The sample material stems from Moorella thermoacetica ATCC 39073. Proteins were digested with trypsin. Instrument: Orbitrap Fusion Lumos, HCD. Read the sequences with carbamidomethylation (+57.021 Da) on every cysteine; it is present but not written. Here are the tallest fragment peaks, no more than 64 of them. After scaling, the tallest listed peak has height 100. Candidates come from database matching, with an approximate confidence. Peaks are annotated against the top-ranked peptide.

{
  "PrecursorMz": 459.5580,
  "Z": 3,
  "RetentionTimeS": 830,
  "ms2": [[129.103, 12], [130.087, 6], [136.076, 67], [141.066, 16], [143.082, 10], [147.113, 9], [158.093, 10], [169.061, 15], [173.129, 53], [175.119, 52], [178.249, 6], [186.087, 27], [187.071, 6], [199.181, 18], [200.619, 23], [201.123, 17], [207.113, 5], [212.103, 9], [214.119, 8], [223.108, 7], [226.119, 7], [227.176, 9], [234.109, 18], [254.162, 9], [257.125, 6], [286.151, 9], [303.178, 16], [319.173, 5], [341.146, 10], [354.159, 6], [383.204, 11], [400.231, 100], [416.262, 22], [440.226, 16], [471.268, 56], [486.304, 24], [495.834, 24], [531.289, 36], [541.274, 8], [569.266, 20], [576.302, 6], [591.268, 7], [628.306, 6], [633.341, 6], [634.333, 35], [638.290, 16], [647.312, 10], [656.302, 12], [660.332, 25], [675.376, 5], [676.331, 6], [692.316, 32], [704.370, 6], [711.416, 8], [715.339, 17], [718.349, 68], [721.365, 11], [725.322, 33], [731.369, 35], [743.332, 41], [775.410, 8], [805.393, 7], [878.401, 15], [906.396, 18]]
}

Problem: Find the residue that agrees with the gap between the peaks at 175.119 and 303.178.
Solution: A gap of 128.059 fits glutamine (Q), residue mass 128.059.

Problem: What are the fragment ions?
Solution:
mz,ion
175.119,y1 +R
303.178,y2 +Q
400.231,y3 +P
200.619,y3++
471.268,y4 +A
634.333,y5 +Y
721.365,y6 +S
254.162,b2 +RP
440.226,b4 +GE
569.266,b5 +E
656.302,b6 +S
743.332,b7 +S
906.396,b8 +Y
158.093,y1-NH3
286.151,y2-NH3
383.204,y3-NH3
212.103,b4-NH3++
638.290,b6-H2O
725.322,b7-H2O
541.274,a5
628.306,a6
715.339,a7
878.401,a8
169.061,internal GE-H2O
187.071,internal GE
226.119,internal PQ
136.076,Y immonium

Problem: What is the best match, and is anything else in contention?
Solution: RPGEESSYAPQR, very strong
Probable second peptide in the scan: ANAEDLQR [z=2] - b2 186.087, b3 257.125, y3 416.262, y4 531.289, y5 660.332, y6 731.369